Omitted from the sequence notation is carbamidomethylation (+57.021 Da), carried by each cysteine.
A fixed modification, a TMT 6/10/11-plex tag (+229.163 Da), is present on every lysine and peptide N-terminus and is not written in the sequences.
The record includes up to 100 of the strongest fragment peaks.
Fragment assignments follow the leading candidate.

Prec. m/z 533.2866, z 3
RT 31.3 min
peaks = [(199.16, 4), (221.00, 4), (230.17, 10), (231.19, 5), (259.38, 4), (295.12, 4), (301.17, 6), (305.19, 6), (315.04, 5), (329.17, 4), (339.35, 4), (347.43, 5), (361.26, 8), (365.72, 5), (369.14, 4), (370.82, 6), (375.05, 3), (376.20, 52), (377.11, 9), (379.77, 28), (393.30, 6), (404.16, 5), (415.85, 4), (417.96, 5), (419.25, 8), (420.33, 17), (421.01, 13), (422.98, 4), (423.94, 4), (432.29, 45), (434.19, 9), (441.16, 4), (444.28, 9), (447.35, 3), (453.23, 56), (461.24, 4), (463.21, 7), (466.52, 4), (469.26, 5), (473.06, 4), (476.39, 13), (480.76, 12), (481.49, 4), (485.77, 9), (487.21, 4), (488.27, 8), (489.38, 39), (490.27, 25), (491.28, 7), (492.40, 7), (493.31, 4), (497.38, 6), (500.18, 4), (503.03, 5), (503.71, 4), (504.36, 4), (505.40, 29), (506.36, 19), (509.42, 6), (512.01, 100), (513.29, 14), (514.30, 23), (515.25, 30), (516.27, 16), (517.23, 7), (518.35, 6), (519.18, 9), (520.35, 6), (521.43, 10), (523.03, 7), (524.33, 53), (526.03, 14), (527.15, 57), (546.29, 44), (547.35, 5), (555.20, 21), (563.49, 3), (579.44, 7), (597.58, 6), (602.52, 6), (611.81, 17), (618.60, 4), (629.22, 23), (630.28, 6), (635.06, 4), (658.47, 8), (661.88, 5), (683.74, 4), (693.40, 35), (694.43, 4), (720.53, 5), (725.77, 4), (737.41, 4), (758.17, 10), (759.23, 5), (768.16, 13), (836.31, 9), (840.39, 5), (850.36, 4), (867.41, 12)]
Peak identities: 376.20: y1+ +K | 489.38: y2+ +L | 546.29: y3+ +G | 693.40: y4+ +F | 840.39: y5+ +M[Oxidation] | 421.01: y5++ | 629.22: b3+ +FDH | 758.17: b4+ +E | 379.77: b4++ | 453.23: b5++ +M[Oxidation] | 555.20: b7++ +FG | 476.39: y6-H2O++ | 444.28: b5-H2O++ | 611.81: b8++ or y8++ | 547.35: y3+ M+1 | 630.28: b3+ M+1 | 694.43: y4+ M+1 | 759.23: b4+ M+1
Assignment: FDHEM[Oxidation]FGLK, probability 99%
Modified residues: oxidation on M5
Formula: C68[13C]8H114N14[15N]2O19S
Precursor mass error: +0.2 ppm
Intensity explained: 31%
Cleavages seen: 6 of 8
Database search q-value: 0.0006
Protein match: Flavin-containing monooxygenase 5 (Fmo5, P97872)
Location: 265-273
Organism: Mus musculus
Observed mass: 1596.838 Da
Order not shown by the fragments: F1-H3

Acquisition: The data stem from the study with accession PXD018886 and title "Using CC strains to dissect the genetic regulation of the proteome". Species of origin: Mus musculus. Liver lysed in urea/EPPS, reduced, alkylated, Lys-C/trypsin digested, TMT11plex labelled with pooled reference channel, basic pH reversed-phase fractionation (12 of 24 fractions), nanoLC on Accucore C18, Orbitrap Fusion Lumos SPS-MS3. Sample conditions: material: liver; strain: Collaborative Cross inbred strains (mixed); mixed: 10 Collaborative Cross mice of both sexes plus pooled reference channel. The digestion used trypsin. The fragmentation method was CID, and the measurements were made on Orbitrap Fusion Lumos. Expect fragment mass errors of up to 0.5 m/z.